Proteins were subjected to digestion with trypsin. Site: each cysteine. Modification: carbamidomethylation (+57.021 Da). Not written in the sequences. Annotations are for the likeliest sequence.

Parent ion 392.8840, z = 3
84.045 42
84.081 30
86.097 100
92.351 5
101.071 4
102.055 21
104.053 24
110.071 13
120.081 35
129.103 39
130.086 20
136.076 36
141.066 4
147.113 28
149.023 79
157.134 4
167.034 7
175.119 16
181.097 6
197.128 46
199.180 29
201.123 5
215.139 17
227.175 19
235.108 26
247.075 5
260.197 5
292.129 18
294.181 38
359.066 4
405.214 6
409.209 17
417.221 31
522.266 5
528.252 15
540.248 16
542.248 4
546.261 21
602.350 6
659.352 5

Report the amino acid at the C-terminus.
Arginine, R.

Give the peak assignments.
86.10	imm. L/I
84.05	imm. E-H2O
136.08	imm. Y
417.22	y3
199.18	a2
102.06	imm. E
546.26	y4
227.18	b2
175.12	y1
528.25	y4-H2O
405.21	IYQ internal
659.35	y5
101.07	imm. Q

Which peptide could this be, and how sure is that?
LIYQLENQR
Confidence in the match: secure
Other candidates: n/a

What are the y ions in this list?
y1, y3, y4 and y5.

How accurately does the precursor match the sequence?
The m/z calculates to 392.8839, so the error is +0.3 ppm.

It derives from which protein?
Anthranilate synthase component 1 (trpE, O25869, Helicobacter pylori), residues 422 to 430.

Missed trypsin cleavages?
None.